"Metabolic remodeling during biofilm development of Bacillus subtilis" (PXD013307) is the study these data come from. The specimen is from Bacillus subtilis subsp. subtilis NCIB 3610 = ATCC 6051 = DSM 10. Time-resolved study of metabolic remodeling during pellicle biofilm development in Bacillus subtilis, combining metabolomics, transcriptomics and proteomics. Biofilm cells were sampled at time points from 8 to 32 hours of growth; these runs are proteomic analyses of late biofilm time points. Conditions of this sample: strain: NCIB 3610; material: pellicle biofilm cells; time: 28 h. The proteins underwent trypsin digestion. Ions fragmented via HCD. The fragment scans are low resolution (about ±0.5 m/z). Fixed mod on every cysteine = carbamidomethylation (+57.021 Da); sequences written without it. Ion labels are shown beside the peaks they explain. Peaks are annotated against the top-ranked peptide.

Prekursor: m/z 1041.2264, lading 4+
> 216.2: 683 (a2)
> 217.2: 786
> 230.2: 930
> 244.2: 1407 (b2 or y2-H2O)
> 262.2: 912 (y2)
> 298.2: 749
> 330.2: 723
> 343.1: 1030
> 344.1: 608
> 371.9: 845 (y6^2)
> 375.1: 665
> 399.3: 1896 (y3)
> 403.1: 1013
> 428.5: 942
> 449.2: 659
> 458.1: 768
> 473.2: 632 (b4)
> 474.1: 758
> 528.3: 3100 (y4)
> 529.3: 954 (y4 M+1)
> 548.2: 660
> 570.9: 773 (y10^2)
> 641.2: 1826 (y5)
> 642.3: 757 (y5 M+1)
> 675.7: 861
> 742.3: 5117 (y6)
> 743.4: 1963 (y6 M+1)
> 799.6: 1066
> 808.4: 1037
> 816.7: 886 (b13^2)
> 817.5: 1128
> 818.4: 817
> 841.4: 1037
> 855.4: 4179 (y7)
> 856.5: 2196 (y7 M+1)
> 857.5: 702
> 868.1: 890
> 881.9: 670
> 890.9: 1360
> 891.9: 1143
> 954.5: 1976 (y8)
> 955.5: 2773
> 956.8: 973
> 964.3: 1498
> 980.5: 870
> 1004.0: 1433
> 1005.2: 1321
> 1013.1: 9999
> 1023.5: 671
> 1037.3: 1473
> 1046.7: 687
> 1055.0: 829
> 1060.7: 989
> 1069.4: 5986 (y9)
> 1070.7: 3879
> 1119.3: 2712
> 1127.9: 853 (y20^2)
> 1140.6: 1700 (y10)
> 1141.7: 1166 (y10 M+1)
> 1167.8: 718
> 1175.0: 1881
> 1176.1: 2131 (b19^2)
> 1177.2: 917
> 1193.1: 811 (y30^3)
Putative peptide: NETQIHTHM[Oxidation]CYSNFEDIVDTINDLDADVITIEHSR (confident)
Modifications: oxidation on M9
Formula: C175H269N49O65S2
Precursor error: +1.8 ppm
Explained intensity: 44%
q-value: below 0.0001